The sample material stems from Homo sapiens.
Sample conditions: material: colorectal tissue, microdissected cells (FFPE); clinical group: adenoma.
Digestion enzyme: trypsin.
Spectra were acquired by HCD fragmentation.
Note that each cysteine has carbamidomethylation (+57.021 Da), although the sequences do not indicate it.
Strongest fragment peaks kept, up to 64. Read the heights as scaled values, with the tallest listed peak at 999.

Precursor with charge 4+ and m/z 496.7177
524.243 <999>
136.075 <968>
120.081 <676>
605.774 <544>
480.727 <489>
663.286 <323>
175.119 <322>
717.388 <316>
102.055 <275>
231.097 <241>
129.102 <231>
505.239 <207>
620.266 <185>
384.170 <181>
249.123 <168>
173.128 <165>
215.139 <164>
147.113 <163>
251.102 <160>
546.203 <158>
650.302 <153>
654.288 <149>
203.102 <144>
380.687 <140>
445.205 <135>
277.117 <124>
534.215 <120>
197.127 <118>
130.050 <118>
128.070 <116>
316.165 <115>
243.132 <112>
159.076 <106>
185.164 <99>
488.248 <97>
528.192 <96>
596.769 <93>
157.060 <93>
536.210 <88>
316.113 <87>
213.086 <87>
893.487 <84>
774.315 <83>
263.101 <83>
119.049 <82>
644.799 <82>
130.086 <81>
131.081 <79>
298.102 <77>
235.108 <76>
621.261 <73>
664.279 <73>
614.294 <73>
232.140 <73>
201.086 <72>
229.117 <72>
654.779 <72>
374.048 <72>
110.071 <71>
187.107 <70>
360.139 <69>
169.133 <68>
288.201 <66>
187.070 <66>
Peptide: TEEGEIDYSAEEGENRR
ID confidence: high
PTMs: none; Error: -1.8 ppm; Observed mass: 1982.842 Da; Order taken from the database: T1-E2, G4-E5, G13-R16
Interpreted peaks: y1+ at 175.119, y5++ at 316.165, y6++ at 380.687, y7++ at 445.205, y8++ at 480.727, y9++ at 524.243, y10++ at 605.774, y11++ at 663.286, b2+ at 231.097, b3+ at 360.139, b5+ at 546.203, b7+ at 774.315, y5-NH3+ at 614.294, y10-H2O++ at 596.769, y11-H2O++ at 654.288, y11-NH3++ at 654.779, b2-H2O+ at 213.086, b5-H2O+ at 528.192, a2+ at 203.102, internal SA-CO at 131.081, internal SA at 159.076, internal EG at 187.070, internal AE at 201.086, internal EI-CO at 215.139, internal ID at 229.117, internal EI at 243.132, internal YS at 251.102, internal EEG-H2O at 298.102, internal EEG at 316.113, immonium E at 102.055, immonium Y at 136.075